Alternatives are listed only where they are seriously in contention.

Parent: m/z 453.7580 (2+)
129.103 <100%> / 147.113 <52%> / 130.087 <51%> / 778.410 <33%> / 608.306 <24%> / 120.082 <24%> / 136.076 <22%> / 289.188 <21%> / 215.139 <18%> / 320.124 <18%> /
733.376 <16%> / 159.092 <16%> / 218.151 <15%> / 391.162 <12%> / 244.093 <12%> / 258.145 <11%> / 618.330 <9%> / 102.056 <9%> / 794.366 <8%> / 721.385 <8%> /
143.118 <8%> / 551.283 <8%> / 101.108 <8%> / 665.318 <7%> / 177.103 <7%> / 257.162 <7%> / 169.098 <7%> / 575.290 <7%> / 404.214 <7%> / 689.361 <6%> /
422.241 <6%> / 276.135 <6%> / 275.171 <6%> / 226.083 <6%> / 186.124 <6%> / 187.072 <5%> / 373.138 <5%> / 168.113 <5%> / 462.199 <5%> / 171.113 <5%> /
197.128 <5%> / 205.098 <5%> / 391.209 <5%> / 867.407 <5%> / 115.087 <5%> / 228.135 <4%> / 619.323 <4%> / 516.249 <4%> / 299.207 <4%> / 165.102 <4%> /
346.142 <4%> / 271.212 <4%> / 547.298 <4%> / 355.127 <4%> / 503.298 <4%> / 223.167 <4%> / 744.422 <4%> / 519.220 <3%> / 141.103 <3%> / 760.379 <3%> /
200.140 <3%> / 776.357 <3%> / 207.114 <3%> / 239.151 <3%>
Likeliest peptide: KGIGFDAAK [confident]
PTMs: none | Molecular formula: C41H67N11O12 | Calculated mass: 905.4971 Da | Explained intensity: 66%
Ion assignments:
| m/z | ion |
|---|---|
| 129.103 | y1-18 |
| 147.113 | y1 |
| 130.087 | y1-17 |
| 778.410 | y8 |
| 608.306 | y6 |
| 120.082 | imm(F) |
| 289.188 | y3 |
| 320.124 | internal-GFD |
| 218.151 | y2 |
| 391.162 | internal-GFDA |
| 618.330 | b6 |
| 721.385 | y7 |
| 143.118 | internal-GI-28 |
| 551.283 | y5 |
| 101.108 | a1 |
| 177.103 | internal-GF-28 |
| 169.098 | b2-17 |
| 404.214 | y4 |
| 689.361 | b7 |
| 186.124 | b2 |
| 187.072 | internal-DA |
| 168.113 | b2-18 |
| 171.113 | internal-GI |
| 205.098 | internal-GF |
| 228.135 | internal-GIG |
| 299.207 | b3 |
| 271.212 | a3 |
| 503.298 | b5 |
| 200.140 | y2-18 |

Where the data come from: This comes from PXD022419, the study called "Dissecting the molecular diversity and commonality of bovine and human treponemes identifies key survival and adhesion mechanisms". Conditions of this sample: material: cell pellet. Proteins were subjected to digestion with trypsin. The instrument in this experiment was Q Exactive.